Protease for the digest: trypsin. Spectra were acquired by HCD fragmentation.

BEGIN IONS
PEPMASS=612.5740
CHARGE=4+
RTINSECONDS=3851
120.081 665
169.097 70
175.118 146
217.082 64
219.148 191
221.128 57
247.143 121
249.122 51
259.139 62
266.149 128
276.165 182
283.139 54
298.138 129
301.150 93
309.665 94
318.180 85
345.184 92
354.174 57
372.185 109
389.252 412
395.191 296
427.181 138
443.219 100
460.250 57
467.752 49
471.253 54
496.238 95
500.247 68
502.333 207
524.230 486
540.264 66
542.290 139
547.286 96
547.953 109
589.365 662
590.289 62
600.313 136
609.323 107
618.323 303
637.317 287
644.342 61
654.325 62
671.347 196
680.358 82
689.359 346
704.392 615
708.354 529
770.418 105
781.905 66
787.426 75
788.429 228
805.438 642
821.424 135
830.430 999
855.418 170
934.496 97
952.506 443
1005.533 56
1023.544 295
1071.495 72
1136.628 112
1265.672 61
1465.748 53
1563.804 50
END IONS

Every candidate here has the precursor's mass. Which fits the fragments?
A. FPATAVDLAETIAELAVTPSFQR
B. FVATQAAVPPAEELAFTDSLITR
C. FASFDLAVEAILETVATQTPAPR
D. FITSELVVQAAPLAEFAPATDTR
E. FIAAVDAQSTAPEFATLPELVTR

B, namely FVATQAAVPPAEELAFTDSLITR.

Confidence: very strong, 99%
Assigned peaks: 175.118 (y1); 276.165 (y2); 389.252 (y3); 502.333 (y4); 589.365 (y5); 704.392 (y6); 805.438 (y7); 952.506 (y8); 1023.544 (y9); 1136.628 (y10); 1265.672 (y11); 1465.748 (y13); 781.905 (y14++); 830.430 (y15++); 247.143 (b2); 318.180 (b3); 547.286 (b5); 618.323 (b6); 689.359 (b7); 788.429 (b8); 259.139 (y2-NH3); 787.426 (y7-H2O); 934.496 (y8-H2O); 467.752 (y8-H2O++); 1005.533 (y9-H2O); 821.424 (y15-H2O++); 600.313 (b6-H2O); 671.347 (b7-H2O); 770.418 (b8-H2O); 219.148 (a2); 169.097 (internal PA); 217.082 (internal TD); 221.128 (internal FT-CO); 249.122 (internal FT); 266.149 (internal PPA); 283.139 (internal ATQ-H2O); 298.138 (internal PAE); 301.150 (internal ATQ); 372.185 (internal ATQA); 395.191 (internal PPAE); 427.181 (internal PAEE); 524.230 (internal PPAEE); 540.264 (internal PAEEL); 637.317 (internal PPAEEL); 120.081 (immonium F)